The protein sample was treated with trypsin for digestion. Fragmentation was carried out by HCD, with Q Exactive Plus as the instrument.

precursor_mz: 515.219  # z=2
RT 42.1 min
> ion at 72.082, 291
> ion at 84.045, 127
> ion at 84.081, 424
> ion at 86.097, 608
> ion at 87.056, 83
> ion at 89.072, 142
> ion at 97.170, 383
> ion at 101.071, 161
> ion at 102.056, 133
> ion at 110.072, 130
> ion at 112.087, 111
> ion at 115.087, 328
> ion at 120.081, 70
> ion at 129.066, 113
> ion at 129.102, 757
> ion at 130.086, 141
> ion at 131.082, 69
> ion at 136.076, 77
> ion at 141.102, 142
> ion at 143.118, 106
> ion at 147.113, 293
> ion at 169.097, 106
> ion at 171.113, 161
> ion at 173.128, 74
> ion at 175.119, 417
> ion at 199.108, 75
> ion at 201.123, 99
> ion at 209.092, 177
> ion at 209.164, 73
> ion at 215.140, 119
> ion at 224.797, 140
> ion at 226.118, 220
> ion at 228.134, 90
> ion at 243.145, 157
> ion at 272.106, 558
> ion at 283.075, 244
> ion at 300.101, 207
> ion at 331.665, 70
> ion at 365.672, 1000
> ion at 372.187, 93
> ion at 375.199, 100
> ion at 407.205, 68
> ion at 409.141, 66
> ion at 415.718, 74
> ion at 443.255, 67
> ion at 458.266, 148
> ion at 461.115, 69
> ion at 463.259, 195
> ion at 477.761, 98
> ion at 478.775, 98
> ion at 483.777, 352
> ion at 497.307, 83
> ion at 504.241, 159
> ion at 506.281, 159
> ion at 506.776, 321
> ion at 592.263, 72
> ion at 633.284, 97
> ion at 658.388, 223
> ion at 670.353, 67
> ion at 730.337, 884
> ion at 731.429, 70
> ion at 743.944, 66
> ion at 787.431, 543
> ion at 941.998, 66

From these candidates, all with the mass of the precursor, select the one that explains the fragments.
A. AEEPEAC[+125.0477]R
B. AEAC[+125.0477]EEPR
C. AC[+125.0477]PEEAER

(C)
Matched b and y ions per candidate: 1 for A, 1 for B and 7 for C.

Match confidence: 0.99
Marked peaks: 84.045 Imm-E-H2O; 102.056 Imm-E; 112.087 Imm-R-NH3; 175.119 y1; 272.106 a2; 300.101 b2; 365.672 y6 2+; 375.199 y3; 504.241 y4; 633.284 y5; 730.337 y6